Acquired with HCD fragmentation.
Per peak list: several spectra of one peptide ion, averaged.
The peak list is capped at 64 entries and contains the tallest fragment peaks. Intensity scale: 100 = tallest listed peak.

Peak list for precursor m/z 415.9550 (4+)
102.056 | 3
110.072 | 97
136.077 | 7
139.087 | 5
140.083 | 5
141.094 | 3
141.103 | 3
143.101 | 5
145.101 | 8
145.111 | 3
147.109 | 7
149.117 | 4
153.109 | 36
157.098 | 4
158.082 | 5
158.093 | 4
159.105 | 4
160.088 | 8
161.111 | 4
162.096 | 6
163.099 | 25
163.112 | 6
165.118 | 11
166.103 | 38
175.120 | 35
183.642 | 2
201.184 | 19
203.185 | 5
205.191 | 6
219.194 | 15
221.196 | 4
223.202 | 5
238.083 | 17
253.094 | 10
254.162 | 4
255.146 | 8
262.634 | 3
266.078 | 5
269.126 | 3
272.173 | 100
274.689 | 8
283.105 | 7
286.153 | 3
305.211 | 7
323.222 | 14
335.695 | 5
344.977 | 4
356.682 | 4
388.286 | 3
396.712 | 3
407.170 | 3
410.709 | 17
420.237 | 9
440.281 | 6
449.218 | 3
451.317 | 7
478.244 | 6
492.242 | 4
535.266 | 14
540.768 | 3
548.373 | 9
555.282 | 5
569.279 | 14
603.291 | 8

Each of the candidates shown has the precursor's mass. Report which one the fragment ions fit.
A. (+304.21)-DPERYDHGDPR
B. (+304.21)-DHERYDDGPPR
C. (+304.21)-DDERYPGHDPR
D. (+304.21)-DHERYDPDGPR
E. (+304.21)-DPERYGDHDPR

The answer is C.

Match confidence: 99%
Interpreted peaks: 102.056 -> E immonium, 110.072 -> H immonium, 136.077 -> Y immonium, 158.093 -> y1-NH3, 175.120 -> y1, 253.094 -> HD internal, 254.162 -> y2-H2O, 255.146 -> y2-NH3, 262.634 -> y4 2+, 272.173 -> y2, 286.153 -> ER internal, 305.211 -> tag ion, 407.170 -> PGHD internal, 410.709 -> b4 2+, 420.237 -> b1, 449.218 -> ERY internal, 492.242 -> b5 2+, 535.266 -> b2, 540.768 -> b6 2+, 569.279 -> b7 2+